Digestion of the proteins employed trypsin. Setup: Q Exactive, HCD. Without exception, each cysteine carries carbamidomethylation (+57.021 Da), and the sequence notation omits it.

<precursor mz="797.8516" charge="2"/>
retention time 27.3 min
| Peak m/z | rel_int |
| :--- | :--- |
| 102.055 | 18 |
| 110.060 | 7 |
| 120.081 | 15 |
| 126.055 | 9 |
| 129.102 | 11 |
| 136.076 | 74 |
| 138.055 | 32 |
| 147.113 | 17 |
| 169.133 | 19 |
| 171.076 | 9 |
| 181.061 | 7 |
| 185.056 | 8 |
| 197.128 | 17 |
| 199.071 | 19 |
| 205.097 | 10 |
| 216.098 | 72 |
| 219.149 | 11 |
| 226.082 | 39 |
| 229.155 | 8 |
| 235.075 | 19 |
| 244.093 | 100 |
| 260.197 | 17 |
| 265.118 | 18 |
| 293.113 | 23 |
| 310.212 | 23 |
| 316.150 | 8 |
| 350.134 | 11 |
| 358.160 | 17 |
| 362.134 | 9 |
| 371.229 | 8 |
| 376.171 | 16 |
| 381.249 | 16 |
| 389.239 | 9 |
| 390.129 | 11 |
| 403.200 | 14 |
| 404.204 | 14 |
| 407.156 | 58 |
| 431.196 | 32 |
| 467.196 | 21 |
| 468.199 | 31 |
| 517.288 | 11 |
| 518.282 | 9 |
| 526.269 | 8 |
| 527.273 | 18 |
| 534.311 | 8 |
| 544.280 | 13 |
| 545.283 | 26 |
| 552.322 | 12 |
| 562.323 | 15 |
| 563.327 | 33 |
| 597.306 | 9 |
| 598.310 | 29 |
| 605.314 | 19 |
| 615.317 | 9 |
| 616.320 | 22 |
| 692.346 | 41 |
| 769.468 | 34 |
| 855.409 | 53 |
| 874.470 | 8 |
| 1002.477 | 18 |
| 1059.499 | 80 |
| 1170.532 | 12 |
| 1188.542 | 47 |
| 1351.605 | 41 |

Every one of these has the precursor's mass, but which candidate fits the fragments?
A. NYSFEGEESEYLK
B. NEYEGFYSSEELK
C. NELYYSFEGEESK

The peptide is NEYEGFYSSEELK (B).

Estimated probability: 0.99
Marked peaks:
102.055 → imm E
120.081 → imm F
129.102 → y1-H2O
136.076 → imm Y
147.113 → y1
205.097 → int GF
216.098 → a2
226.082 → b2-H2O
244.093 → b2
260.197 → y2
265.118 → int EY-CO
293.113 → int EY
350.134 → int YEG
371.229 → y3-H2O
389.239 → y3
390.129 → b3-NH3
407.156 → b3
518.282 → y4
605.314 → y5
692.346 → y6
855.409 → y7
1002.477 → y8
1059.499 → y9
1170.532 → y10-H2O
1188.542 → y10
1351.605 → y11